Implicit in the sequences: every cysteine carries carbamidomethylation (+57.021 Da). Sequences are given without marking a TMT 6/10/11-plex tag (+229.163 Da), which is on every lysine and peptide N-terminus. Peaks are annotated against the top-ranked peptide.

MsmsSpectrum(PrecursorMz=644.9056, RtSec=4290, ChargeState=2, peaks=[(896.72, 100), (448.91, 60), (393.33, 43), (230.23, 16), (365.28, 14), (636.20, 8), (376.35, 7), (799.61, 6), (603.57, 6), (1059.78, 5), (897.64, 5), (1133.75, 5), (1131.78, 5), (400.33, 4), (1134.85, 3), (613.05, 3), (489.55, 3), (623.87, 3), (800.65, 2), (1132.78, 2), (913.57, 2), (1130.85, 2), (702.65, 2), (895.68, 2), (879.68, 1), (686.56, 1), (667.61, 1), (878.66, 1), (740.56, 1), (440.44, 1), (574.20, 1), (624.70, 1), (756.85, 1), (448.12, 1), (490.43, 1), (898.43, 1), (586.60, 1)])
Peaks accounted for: 376.35 -> y1 +K, 489.55 -> y2 +L, 603.57 -> y3 +N, 799.61 -> y5 +PV, 400.33 -> y5^2+, 896.72 -> y6 +P, 448.91 -> y6^2+, 393.33 -> b1 +Y, 686.56 -> b4 +PPV, 913.57 -> b6 +NL, 365.28 -> a1, 636.20 -> parent-H2O^2+, 897.64 -> y6 iso1
Peptide call: YPPVNLK
Probability: 99%
PTMs: only the fixed ones | Formula: C56[13C]8H103N11[15N]2O14 | Calculated monoisotopic mass: 1287.7957 Da | Error: +0.8 ppm | Intensity explained: 80% | Stretches of unproven order: P3-V4

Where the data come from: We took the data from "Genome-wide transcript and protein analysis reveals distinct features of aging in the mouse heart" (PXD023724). Species of origin: Mus musculus. The sample: strain: Diversity Outbred; material: heart; mixed in run: 10 mice of ages 6, 12 and 18 months, both sexes. The protease used was trypsin. Spectra were recorded on Orbitrap Fusion using CID fragmentation. Expect fragment mass errors of up to 0.5 m/z.